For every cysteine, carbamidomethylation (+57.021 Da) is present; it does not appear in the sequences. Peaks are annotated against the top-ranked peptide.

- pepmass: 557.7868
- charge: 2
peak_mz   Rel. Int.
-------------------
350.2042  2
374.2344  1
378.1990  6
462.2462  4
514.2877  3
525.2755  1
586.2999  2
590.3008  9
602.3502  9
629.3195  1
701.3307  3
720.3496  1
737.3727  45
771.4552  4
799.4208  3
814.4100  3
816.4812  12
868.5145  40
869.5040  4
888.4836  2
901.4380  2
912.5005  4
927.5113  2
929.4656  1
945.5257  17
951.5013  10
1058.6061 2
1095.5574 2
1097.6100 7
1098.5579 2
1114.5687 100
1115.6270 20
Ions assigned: 462.2462 y3 +TWR, 590.3008 y4 +Q, 737.3727 y5 +F, 951.5013 y6 +K[+86.0368], 378.1990 b2 +YK[+86.0368], 525.2755 b3 +F, 720.3496 y5-NH3, 350.2042 a2, 1114.5687 parent
First choice: YK[+86.0368]FQTWR
Probability: 90%
Modified residues: hydroxyisobutyrylation on K2 | Error: -1.5 ppm | Bonds covered: 4 of 6 | From protein: Adenylosuccinate lyase (Adsl, P54822) | Location: 34-40 | Species: Mus musculus | Neutral mass: 1113.559 Da

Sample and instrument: Derived from Mus musculus. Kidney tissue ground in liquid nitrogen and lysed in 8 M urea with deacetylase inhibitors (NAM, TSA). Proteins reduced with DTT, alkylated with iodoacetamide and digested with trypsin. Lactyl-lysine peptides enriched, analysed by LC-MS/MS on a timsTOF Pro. Sample details: material: kidney. Digestion protease: trypsin. MS instrument: timsTOF Pro. Note that fragments of known charge are reported as if singly charged.